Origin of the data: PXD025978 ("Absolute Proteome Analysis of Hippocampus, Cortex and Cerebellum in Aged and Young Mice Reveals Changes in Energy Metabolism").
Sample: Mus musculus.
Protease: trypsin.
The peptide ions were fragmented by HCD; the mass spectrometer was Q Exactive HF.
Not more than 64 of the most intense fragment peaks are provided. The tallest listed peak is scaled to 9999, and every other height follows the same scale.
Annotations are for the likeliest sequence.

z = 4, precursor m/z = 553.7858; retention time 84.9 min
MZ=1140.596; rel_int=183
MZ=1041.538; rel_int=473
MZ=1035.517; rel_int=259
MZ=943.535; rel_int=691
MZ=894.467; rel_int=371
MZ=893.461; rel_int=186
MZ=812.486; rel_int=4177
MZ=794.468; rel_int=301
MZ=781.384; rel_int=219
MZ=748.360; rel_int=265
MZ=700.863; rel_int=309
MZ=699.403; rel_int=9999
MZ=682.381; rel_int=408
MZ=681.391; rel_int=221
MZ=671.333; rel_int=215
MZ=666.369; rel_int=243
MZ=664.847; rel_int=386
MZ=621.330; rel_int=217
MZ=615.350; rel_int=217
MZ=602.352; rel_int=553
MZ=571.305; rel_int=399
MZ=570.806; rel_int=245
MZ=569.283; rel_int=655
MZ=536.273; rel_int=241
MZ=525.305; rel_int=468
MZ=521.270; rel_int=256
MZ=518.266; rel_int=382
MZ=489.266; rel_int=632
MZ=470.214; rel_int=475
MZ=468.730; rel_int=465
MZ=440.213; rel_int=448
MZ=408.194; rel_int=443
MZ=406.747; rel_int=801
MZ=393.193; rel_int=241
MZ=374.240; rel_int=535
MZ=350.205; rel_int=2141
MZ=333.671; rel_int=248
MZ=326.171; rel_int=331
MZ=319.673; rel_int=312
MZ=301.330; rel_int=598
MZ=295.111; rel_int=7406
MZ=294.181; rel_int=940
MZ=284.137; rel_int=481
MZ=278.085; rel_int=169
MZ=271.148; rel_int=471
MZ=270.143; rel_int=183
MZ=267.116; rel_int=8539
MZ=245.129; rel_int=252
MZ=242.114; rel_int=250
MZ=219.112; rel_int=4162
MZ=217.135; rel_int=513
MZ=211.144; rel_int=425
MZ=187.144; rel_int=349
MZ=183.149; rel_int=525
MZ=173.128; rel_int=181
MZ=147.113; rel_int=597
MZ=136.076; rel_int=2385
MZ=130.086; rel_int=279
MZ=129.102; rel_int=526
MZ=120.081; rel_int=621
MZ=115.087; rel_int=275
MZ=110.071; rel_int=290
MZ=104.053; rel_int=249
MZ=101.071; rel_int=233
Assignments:
y(1) +K	147.113
y(2) +F	294.181
y(6)	781.384
y(7) +I	894.467
y(8) +F	1041.538
y(8)++	521.270
y(9) +V	1140.596
y(9)++	570.806
y(10)++ +T	621.330
y(11)++ +S	664.847
b(4)	470.214
b(5) +V	569.283
b(6)++ +P	333.671
y(1)-H2O	129.102
y(1)-NH3	130.086
b(16)-H2O++	893.461
imm. Q	101.071
imm. H	110.071
imm. F	120.081
Candidate: GFHQVPFASTVFIERSDFK - highly likely
Modifications: none
Calculated monoisotopic mass: 2211.1113 Da
Bonds covered: 11 of 18
Precursor neutral mass: 2211.114 Da
Order not shown by the fragments: G1-Q4, F7-A8, E14-D17
Apparently also in the isolation window: YMLPLDNLK, 2+, precursor 553.80. Ions: b(2) 295.111, y(3) 374.240, b(3) 408.194, y(4) 489.266, y(5) 602.352, y(6) 699.403, y(7) 812.486